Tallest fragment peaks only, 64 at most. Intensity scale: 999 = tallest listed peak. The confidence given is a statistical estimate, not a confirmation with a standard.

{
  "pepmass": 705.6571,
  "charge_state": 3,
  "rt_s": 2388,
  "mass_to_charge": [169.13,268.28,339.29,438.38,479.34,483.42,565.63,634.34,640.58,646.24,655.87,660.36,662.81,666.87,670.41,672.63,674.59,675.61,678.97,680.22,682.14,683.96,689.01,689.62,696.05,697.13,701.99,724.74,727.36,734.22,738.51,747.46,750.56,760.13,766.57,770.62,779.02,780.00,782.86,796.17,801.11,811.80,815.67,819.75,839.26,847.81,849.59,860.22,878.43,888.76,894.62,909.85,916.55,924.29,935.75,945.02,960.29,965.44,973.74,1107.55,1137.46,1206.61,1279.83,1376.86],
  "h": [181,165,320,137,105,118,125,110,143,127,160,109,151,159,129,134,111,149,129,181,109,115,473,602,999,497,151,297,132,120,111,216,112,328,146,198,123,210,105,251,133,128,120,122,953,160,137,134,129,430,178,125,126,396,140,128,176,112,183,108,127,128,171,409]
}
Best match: VKVDGYSGTAGDSMTYHNGR
Est. probability: 90%
Modified residues: none; Elemental formula: C88H135N27O32S; Monoisotopic mass: 2113.9487 Da; Precursor error: +0.4 ppm; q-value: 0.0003; Taxon: Pogona vitticeps; Measured neutral mass: 2113.949 Da; Order taken from the database: V1-Y6, G8-A10, G11-D12, Y16-R20
Peak identities:
| m/z | ion |
|---|---|
| 747.46 | y6+ |
| 727.36 | y14++ |
| 878.43 | y7+ |
| 646.24 | y5+ |
| 1137.46 | y10+ |
| 483.42 | y4+ or y8++ |
| 683.96 | y13++ |
| 965.44 | y8+ |
| 634.34 | a6+ |

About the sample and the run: The origin of the sample is Pogona vitticeps. The protease here was trypsin. The data come from Orbitrap Fusion Lumos. Fragment m/z values are accurate only to about 0.5.